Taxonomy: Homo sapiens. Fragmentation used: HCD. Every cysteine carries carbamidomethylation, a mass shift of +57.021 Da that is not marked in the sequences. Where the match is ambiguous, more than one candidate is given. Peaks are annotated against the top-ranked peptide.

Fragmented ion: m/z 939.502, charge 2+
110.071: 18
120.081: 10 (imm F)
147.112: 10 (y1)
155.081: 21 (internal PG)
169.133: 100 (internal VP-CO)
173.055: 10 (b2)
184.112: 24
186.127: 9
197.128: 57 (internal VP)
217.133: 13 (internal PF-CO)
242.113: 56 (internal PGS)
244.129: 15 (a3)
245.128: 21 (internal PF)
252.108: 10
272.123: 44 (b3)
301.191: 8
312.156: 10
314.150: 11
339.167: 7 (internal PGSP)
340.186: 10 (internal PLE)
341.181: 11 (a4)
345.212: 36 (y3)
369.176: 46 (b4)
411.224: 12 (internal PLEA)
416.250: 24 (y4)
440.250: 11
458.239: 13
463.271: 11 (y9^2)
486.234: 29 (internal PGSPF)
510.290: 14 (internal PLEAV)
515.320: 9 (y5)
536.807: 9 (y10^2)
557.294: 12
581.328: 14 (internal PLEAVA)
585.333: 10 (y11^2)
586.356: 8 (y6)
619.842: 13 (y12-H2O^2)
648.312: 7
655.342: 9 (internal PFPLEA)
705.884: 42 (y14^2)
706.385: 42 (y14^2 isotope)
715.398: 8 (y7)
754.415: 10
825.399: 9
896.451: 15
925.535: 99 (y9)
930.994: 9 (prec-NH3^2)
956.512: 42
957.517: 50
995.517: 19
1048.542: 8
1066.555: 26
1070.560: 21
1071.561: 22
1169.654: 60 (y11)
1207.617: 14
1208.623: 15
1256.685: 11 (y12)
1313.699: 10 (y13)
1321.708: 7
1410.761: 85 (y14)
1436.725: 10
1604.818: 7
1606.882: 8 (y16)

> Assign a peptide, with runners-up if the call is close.
- DGVPVPGSPFPLEAVAPTK 0.99

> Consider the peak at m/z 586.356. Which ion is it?
The ion at m/z 586.356 is y6, corresponding to the last 6 residues (AVAPTK), charge 1+.

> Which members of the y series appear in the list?
y1, y3, y4, y5, y6, y7, y9, y10, y11, y12, y13, y14 and y16.

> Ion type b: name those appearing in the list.
b2, b3 and b4.

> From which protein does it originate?
Filamin-A (FLNA, P21333), residues 1048 to 1066.